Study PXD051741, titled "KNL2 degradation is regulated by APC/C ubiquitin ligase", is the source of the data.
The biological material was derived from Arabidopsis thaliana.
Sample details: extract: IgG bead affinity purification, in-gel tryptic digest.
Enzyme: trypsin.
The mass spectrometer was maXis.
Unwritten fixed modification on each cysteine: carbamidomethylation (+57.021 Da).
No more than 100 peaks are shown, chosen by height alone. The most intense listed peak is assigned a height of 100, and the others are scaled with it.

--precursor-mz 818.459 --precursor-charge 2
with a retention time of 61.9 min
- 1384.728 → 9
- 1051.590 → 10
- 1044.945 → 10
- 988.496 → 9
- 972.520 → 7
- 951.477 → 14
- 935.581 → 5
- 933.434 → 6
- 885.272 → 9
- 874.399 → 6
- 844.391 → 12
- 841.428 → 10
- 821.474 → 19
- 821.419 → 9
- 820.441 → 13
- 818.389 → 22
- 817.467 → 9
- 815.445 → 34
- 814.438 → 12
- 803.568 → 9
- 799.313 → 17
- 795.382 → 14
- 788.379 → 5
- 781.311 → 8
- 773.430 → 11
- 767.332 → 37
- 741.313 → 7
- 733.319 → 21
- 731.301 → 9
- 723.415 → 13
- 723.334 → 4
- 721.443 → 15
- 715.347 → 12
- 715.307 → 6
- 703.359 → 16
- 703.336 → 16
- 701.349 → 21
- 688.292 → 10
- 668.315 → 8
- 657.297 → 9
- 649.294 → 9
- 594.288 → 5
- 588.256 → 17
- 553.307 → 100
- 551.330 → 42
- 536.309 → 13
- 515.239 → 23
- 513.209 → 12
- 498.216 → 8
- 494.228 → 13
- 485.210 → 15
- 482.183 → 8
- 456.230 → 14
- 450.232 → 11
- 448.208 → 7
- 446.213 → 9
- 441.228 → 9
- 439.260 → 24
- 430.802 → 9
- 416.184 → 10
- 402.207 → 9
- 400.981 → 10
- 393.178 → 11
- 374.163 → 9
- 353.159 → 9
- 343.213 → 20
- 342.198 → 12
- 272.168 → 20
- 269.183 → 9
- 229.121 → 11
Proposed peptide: [Delta:H(2)C(2)]-LLGEFDLVGIPPSPR (tentative, 40%)
Measured neutral mass: 1634.903 Da
Peak identities: 272.17 -> y(2), 439.26 -> b(4), 553.31 -> y(5), 701.35 -> b(6), 723.42 -> y(7), 814.44 -> b(7), 935.58 -> y(9)